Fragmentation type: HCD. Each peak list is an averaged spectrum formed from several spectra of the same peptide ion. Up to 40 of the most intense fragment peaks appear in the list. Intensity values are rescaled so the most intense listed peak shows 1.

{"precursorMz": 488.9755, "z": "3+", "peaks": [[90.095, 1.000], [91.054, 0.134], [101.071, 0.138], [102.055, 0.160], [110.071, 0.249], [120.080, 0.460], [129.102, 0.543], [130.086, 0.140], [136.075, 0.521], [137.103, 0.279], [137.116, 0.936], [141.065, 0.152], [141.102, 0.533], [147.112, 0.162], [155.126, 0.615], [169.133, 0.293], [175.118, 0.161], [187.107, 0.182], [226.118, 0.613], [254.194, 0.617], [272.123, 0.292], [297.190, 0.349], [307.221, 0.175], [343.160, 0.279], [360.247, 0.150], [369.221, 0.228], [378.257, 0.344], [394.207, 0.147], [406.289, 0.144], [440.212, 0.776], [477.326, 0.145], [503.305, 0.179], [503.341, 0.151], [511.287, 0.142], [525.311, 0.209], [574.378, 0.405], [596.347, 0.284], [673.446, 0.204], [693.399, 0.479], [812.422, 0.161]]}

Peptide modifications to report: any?
Yes. Mods: a heavy SILAC label on K3 and a heavy SILAC label on K15.

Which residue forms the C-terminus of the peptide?
K (lysine).

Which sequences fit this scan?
{"VAK[Label:13C(6)15N(2)]APVVVPAGVDVK[Label:13C(6)15N(2)]": "very strong, 99%"}

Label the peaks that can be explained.
y(1)-H2O 137.116; y(1) 155.126; internal PAG 226.118; y(2) 254.194; internal GVD 272.123; b(3) 307.221; internal AGVD 343.160; b(4)-H2O 360.247; y(3) 369.221; b(4) 378.257; internal PAGVD 440.212; y(5) 525.311; b(6) 574.378; y(6) 596.347; b(7) 673.446; y(7) 693.399